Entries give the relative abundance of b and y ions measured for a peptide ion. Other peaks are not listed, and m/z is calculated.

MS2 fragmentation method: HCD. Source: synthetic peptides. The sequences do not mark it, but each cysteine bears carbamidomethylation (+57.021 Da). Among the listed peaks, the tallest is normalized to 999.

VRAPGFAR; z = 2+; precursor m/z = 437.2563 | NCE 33
- 175.1190 (589) (y(1))
- 246.1561 (100) (y(2))
- 256.1768 (220) (b(2))
- 274.1530 (180) (y(5)²⁺)
- 309.6715 (40) (y(6)²⁺)
- 314.6819 (50) (b(6)²⁺)
- 327.2139 (90) (b(3))
- 350.2005 (30) (b(7)²⁺)
- 450.2459 (120) (y(4))
- 481.2881 (220) (b(5))
- 547.2987 (729) (y(5))
- 618.3358 (999) (y(6))
- 628.3566 (440) (b(6))
- 699.3937 (250) (b(7))

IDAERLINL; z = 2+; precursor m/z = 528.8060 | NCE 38
- 132.1019 (130) (y(1))
- 229.1183 (470) (b(2))
- 246.1448 (140) (y(2))
- 293.1532 (20) (b(5)²⁺)
- 300.1554 (40) (b(3))
- 349.6952 (10) (b(6)²⁺)
- 585.2991 (330) (b(5))
- 628.4141 (100) (y(5))
- 698.3832 (559) (b(6))
- 757.4567 (110) (y(6))
- 811.4672 (250) (b(7))
- 828.4938 (839) (y(7))
- 925.5101 (170) (b(8))
- 943.5208 (999) (y(8))

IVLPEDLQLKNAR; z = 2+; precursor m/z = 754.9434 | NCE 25
- 213.1598 (353) (b(2))
- 326.2438 (77) (b(3))
- 360.1990 (31) (y(3))
- 488.2939 (31) (y(4))
- 592.3251 (999) (y(10)²⁺)
- 601.3780 (31) (y(5))
- 648.8671 (615) (y(11)²⁺)
- 698.4014 (46) (y(12)²⁺)
- 729.4366 (46) (y(6))
- 842.5207 (46) (y(7))
- 957.5476 (31) (y(8))
- 1086.5902 (31) (y(9))
- 1183.6429 (446) (y(10))
- 1296.7271 (61) (y(11))

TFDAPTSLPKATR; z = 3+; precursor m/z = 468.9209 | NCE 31
- 175.1190 (50) (y(1))
- 249.1234 (110) (b(2))
- 276.1666 (10) (y(2))
- 286.6794 (50) (y(5)²⁺)
- 347.2037 (30) (y(3))
- 364.1503 (80) (b(3))
- 386.7374 (30) (y(7)²⁺)
- 437.2613 (70) (y(8)²⁺)
- 475.2987 (20) (y(4))
- 485.7876 (999) (y(9)²⁺)
- 521.3062 (220) (y(10)²⁺)
- 572.3515 (519) (y(5))
- 578.8196 (290) (y(11)²⁺)
- 652.3539 (30) (y(12)²⁺)
- 685.4355 (80) (y(6))
- 772.4676 (170) (y(7))
- 873.5153 (140) (y(8))
- 970.5680 (100) (y(9))

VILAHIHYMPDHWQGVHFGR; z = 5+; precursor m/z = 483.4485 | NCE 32
- 175.1190 (120) (y(1))
- 213.1598 (310) (b(2))
- 232.1404 (190) (y(2))
- 258.6375 (290) (y(4)²⁺)
- 308.1717 (30) (y(5)²⁺)
- 326.2438 (10) (b(3))
- 336.6824 (30) (y(6)²⁺)
- 375.1897 (190) (y(9)³⁺)
- 379.2088 (539) (y(3))
- 400.7117 (20) (y(7)²⁺)
- 413.5320 (30) (y(10)³⁺)
- 445.8829 (350) (y(11)³⁺)
- 489.5630 (50) (y(12)³⁺)
- 493.7514 (230) (y(8)²⁺)
- 516.2678 (460) (y(4))
- 534.3398 (20) (b(5))
- 543.9175 (20) (y(13)³⁺)
- 562.2808 (519) (y(9)²⁺)
- 589.6038 (370) (y(14)³⁺)
- 615.3362 (80) (y(5))
- 619.7943 (140) (y(10)²⁺)
- 627.2985 (130) (y(15)³⁺)
- 668.3207 (999) (y(11)²⁺)
- 672.3576 (629) (y(6))
- 672.9848 (160) (y(16)³⁺)
- 696.6638 (260) (y(17)³⁺)
- 733.8409 (270) (y(12)²⁺)
- 734.3585 (320) (y(18)³⁺)
- 800.4162 (490) (y(7))
- 815.3726 (270) (y(13)²⁺)
- 883.9020 (260) (y(14)²⁺)
- 940.4441 (90) (y(15)²⁺)
- 986.4955 (330) (y(8))
- 1123.5544 (60) (y(9))
- 1238.5814 (20) (y(10))
- 1335.6342 (90) (y(11))
- 1466.6746 (20) (y(12))

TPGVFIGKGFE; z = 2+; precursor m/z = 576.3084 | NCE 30
- 148.0604 (220) (y(1))
- 199.1077 (410) (b(2))
- 256.1292 (569) (b(3))
- 295.1288 (110) (y(2))
- 352.1503 (50) (y(3))
- 355.1976 (500) (b(4))
- 399.2133 (60) (y(7)²⁺)
- 429.2476 (50) (b(9)²⁺)
- 448.7475 (10) (y(8)²⁺)
- 480.2453 (140) (y(4))
- 502.2660 (110) (b(5))
- 502.7818 (60) (b(10)²⁺)
- 525.7845 (999) (y(10)²⁺)
- 537.2667 (779) (y(5))
- 615.3501 (80) (b(6))
- 650.3508 (500) (y(6))
- 672.3715 (20) (b(7))
- 797.4192 (899) (y(7))
- 800.4665 (40) (b(8))
- 857.4880 (60) (b(9))
- 896.4876 (120) (y(8))
- 953.5091 (559) (y(9))
- 1004.5564 (30) (b(10))
- 1050.5619 (50) (y(10))

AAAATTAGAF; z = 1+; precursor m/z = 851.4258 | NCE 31
- 143.0815 (206) (b(2))
- 166.0863 (264) (y(1))
- 214.1186 (999) (b(3))
- 237.1234 (162) (y(2))
- 285.1557 (867) (b(4))
- 386.2034 (558) (b(5))
- 466.2296 (294) (y(5))
- 487.2511 (455) (b(6))
- 558.2882 (220) (b(7))
- 567.2773 (250) (y(6))
- 615.3097 (309) (b(8))

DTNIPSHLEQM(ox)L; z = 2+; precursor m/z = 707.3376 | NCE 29
- 132.1019 (30) (y(1))
- 217.0819 (230) (b(2))
- 279.1373 (240) (y(2))
- 331.1248 (909) (b(3))
- 407.1959 (50) (y(3))
- 444.2089 (220) (b(4))
- 485.7368 (40) (y(8)²⁺)
- 504.2433 (10) (b(9)²⁺)
- 542.2788 (10) (y(9)²⁺)
- 568.2725 (60) (b(10)²⁺)
- 649.3225 (30) (y(5))
- 765.3526 (30) (b(7))
- 786.3815 (80) (y(6))
- 873.4135 (40) (y(7))
- 878.4366 (40) (b(8))
- 970.4662 (999) (y(8))
- 1007.4792 (120) (b(9))
- 1083.5503 (70) (y(9))
- 1135.5378 (130) (b(10))
- 1197.5933 (30) (y(10))
- 1282.5732 (20) (b(11))

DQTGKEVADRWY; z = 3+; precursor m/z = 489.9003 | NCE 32
- 182.0812 (230) (y(1))
- 244.0928 (230) (b(2))
- 345.1405 (30) (b(3))
- 355.6665 (30) (y(5)²⁺)
- 368.1605 (30) (y(2))
- 524.2616 (230) (y(3))
- 530.2569 (40) (b(5))
- 533.7695 (130) (y(8)²⁺)
- 562.2802 (110) (y(9)²⁺)
- 612.8040 (250) (y(10)²⁺)
- 639.2885 (509) (y(4))
- 659.2995 (200) (b(6))
- 710.3256 (999) (y(5))
- 758.3679 (40) (b(7))
- 809.3940 (380) (y(6))
- 938.4366 (350) (y(7))
- 1066.5316 (20) (y(8))

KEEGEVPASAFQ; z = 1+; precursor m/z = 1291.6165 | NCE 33
- 147.0764 (60) (y(1))
- 258.1448 (70) (b(2))
- 294.1448 (120) (y(2))
- 365.1819 (20) (y(3))
- 387.1874 (70) (b(3))
- 444.2089 (20) (b(4))
- 452.2140 (60) (y(4))
- 523.2511 (20) (y(5))
- 573.2515 (160) (b(5))
- 620.3038 (999) (y(6))
- 672.3199 (699) (b(6))
- 719.3723 (120) (y(7))
- 769.3727 (50) (b(7))
- 840.4098 (130) (b(8))
- 927.4418 (90) (b(9))
- 998.4789 (140) (b(10))
- 1145.5474 (120) (b(11))